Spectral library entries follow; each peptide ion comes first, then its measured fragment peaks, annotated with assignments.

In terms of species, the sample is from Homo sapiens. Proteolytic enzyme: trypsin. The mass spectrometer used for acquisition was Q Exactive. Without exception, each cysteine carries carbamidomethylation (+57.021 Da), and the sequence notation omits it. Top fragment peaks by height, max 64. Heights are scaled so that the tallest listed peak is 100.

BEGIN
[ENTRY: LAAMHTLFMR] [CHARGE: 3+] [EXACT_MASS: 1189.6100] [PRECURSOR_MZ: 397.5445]
Ion m/z | Rel. Int. | Annotation
83.061 | 1 | 
84.045 | 1 | 
84.081 | 2 | 
86.097 | 100 | imm L/I
104.053 | 6 | imm M
110.072 | 13 | imm H
115.087 | 2 | internal-AA-CO
118.087 | 2 | 
120.081 | 11 | imm F
127.087 | 2 | 
129.066 | 1 | 
129.102 | 3 | 
133.043 | 2 | 
136.076 | 2 | 
143.081 | 2 | internal-AA
143.118 | 1 | 
147.113 | 1 | 
157.134 | 8 | a2
158.092 | 1 | y1-NH3
166.086 | 4 | 
175.092 | 2 | 
175.119 | 7 | y1
185.128 | 6 | b2
185.165 | 1 | 
187.145 | 1 | 
191.118 | 1 | 
199.180 | 2 | 
201.123 | 4 | 
212.104 | 2 | 
226.082 | 2 | 
229.121 | 2 | 
238.119 | 6 | 
239.116 | 1 | internal-HT
261.157 | 1 | 
266.112 | 2 | 
267.149 | 2 | 
269.105 | 3 | internal-MH
289.096 | 1 | 
298.212 | 2 | 
306.158 | 1 | y2
340.144 | 2 | internal-AMH
358.209 | 2 | 
383.182 | 1 | 
393.708 | 8 | y6-H2O++
402.713 | 7 | y6++
451.227 | 2 | 
453.229 | 3 | y3
459.227 | 2 | y7-H2O++
468.238 | 1 | y7++
494.749 | 1 | y8-H2O++
503.753 | 1 | y8++
530.266 | 2 | y9-H2O++
531.311 | 2 | 
539.270 | 2 | y9++
564.314 | 4 | 
566.312 | 5 | y4
571.393 | 2 | 
589.309 | 1 | 
607.314 | 1 | 
667.360 | 12 | y5
677.344 | 1 | 
679.340 | 5 | 
786.412 | 2 | y6-H2O
804.418 | 5 | y6
END
Match confidence: almost certain, 99%

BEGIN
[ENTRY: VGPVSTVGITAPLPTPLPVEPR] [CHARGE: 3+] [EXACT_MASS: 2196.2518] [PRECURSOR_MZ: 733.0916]
Ion m/z | Rel. Int. | Annotation
157.134 | 8 | 
169.098 | 8 | internal-AP
169.133 | 14 | 
171.076 | 4 | 
171.113 | 23 | internal-GI
175.119 | 4 | y1
183.149 | 35 | internal-PL-CO
199.108 | 23 | internal-PT
201.124 | 8 | internal-TV
204.135 | 8 | 
209.093 | 4 | 
210.026 | 35 | 
211.144 | 26 | internal-PL
219.081 | 8 | 
251.104 | 9 | 
254.150 | 13 | b3
270.146 | 9 | internal-TAP
272.172 | 29 | y2
279.098 | 8 | 
288.156 | 15 | internal-VST
299.172 | 24 | y5++
319.162 | 10 | 
325.225 | 12 | a4
336.120 | 11 | 
353.219 | 11 | b4
404.238 | 17 | y7++
409.246 | 9 | internal-PLPT
482.778 | 10 | 
494.289 | 8 | y9-H2O++
536.309 | 10 | internal-PLPVE
541.301 | 10 | b6
580.313 | 5 | y5-NH3
597.335 | 92 | y5
599.352 | 11 | y11-H2O++
622.361 | 10 | b7-H2O
642.327 | 10 | 
673.397 | 4 | 
674.401 | 12 | 
697.381 | 8 | b8
710.419 | 9 | y6
803.443 | 10 | 
807.472 | 100 | y7
810.466 | 15 | b9
851.454 | 4 | 
872.498 | 10 | 
893.510 | 12 | b10-H2O
904.479 | 8 | 
908.512 | 12 | y8
916.525 | 15 | 
918.504 | 10 | 
964.545 | 16 | b11-H2O
982.554 | 11 | b11
987.561 | 21 | y9-H2O
991.512 | 10 | 
1005.570 | 95 | y9
1029.613 | 16 | 
1030.601 | 8 | 
1055.513 | 7 | 
1056.510 | 8 | 
1118.654 | 5 | y10
1197.709 | 15 | y11-H2O
1198.695 | 10 | y11-NH3
1215.708 | 16 | y11
1234.463 | 13 | 
END
Match confidence: almost certain, 99%